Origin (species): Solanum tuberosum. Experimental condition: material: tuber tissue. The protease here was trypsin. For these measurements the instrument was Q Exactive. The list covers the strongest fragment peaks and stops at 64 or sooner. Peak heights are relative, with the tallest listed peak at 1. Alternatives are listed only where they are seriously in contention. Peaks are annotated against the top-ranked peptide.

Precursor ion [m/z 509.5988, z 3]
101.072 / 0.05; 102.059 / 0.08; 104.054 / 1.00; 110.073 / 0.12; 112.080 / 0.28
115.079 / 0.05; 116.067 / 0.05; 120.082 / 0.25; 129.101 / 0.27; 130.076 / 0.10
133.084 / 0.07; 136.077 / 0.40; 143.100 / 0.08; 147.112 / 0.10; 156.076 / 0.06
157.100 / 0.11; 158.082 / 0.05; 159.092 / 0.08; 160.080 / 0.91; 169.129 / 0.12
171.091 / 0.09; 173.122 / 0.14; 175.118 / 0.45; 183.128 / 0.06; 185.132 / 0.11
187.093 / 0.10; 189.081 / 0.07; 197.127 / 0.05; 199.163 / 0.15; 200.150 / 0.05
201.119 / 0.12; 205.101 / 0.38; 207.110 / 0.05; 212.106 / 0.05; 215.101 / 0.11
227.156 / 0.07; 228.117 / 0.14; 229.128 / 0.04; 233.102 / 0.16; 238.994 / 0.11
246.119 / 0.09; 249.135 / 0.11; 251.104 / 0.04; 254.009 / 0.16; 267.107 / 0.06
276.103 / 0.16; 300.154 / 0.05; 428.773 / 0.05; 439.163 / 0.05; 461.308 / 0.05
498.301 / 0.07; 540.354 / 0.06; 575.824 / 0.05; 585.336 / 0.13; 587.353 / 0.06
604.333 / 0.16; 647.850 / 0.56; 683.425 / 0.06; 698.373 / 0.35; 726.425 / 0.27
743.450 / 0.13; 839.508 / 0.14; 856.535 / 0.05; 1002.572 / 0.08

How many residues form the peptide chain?
Residues: 13.

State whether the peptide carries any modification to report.
The answer is no.

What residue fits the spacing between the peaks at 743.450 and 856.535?
Observed 113.085, residue mass 113.084, matched to leucine or isoleucine (L/I).

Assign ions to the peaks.
175.118: y1 +R, 743.450: y6, 856.535: y7 +L, 428.773: y7^2, 575.824: y9^2 +MY, 604.333: y10^2 +G, 647.850: y11^2 +S, 698.373: y12^2 +T, 726.425: y6-NH3, 839.508: y7-NH3, 1002.572: y8-NH3, 205.101: a2, 276.103: internal SGM, 300.154: internal LGE, 439.163: internal SGMY, 104.054: immonium M, 136.077: immonium Y

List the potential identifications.
MTSGMYLGEILRR
Probability correct: 0.99
Other candidates: nothing close

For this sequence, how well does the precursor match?
Taking 509.5988 as the calculated m/z, the error equals 0.0 ppm.

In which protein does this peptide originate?
Hexokinase-1 (HXK1, O64390), residues 317 to 329 (shared; other genes: 2).

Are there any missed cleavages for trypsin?
missed=1; after R12.

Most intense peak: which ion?
The peak at m/z 104.054 is the ion immonium M, which here means the immonium ion of methionine.